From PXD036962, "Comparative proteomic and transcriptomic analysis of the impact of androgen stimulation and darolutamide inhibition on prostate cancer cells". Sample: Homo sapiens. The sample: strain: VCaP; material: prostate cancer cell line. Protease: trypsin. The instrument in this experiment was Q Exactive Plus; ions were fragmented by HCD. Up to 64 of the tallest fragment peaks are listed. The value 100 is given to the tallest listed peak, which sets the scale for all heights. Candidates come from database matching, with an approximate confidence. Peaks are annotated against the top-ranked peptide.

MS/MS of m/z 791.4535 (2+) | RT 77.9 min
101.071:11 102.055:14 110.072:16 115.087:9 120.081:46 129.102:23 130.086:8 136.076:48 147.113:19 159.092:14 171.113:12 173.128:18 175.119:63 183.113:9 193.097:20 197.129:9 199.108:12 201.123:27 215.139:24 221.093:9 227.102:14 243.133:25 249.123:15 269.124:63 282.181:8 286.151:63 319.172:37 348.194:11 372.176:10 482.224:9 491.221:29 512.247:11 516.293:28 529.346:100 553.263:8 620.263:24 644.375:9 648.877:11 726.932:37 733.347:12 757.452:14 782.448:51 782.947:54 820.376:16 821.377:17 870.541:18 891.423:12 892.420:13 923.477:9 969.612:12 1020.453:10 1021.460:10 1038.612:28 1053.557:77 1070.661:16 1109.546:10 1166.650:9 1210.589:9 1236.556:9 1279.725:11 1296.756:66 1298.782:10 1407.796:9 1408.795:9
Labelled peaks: Imm-Q (101.07) | a(1)+ (102.06) | int TV-CO (173.13) | y(1)+ (175.12) | int TV-H2O (183.11) | int PE-CO (199.11) | int TV (201.12) | int PE (227.10) | b(2)-NH3+ (269.12) | b(2)+ (286.15) | b(4)+ (512.25) | y(4)+ (529.35) | y(5)+ (644.38) | y(11)++ (648.88) | y(12)++ (726.93) | y(6)+ (757.45) | p-H2O++ (782.45) | p-NH3++ (782.95) | y(7)+ (870.54) | y(8)+ (969.61) | b(9)+ (1053.56) | y(9)+ (1070.66) | b(10)+ (1166.65) | b(11)+ (1279.73) | y(11)+ (1296.76) | b(12)+ (1407.80) | b(12)+ isotope (1408.80)
Proposed peptide: ERPETVLIDLIQR
Estimated probability: 0.99
Modified residues: none
Elemental formula: C69H120N20O22
Calculated monoisotopic mass: 1580.8886 Da
Bonds covered: 11 of 12
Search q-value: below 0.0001
From protein: Serine/threonine-protein kinase TAO1 (TAOK1, Q7L7X3)
Taxon: Homo sapiens
Neutral mass: 1580.892 Da
Residues the ladder does not order: P3-E4